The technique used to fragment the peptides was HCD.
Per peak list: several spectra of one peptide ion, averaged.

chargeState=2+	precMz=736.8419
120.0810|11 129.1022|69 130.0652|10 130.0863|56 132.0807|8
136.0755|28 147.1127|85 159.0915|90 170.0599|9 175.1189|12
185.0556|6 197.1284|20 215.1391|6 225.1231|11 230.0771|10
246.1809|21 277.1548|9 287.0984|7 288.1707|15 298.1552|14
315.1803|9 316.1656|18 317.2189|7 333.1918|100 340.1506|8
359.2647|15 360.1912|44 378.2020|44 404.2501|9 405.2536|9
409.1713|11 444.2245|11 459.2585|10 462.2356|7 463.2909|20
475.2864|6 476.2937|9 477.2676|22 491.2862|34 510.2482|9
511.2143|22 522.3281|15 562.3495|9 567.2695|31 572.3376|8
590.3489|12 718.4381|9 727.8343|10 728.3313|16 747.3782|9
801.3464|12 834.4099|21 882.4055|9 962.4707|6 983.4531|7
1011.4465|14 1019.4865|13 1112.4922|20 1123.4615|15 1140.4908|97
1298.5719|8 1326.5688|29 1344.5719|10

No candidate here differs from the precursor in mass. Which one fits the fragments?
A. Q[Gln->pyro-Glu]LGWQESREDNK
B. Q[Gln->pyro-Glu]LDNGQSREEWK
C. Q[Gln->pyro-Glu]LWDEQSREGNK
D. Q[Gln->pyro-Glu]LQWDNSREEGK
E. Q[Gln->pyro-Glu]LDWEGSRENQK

B
The b and y ions that match come to 3 for A, 16 for B, 3 for C, 6 for D and 5 for E.

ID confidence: near certain, 99%
Fragment matches:
y1+	147.1127
y2+	333.1918
y3+	462.2356
y5+	747.3782
y6+	834.4099
y7+	962.4707
y8+	1019.4865
y8++	510.2482
y9++	567.2695
b2+	225.1231
b3+	340.1506
b5+	511.2143
b8+	882.4055
b9+	1011.4465
b10+	1140.4908
b11+	1326.5688
y1-H2O+	129.1022
y1-NH3+	130.0863
y2-H2O+	315.1803
y2-NH3+	316.1656
y3-H2O+	444.2245
b10-NH3+	1123.4615
a2+	197.1284
a9+	983.4531
a10+	1112.4922
a11+	1298.5719
precursor-H2O++	727.8343
precursor-NH3++	728.3313
int DN	230.0771
int DNG	287.0984
immonium W	159.0915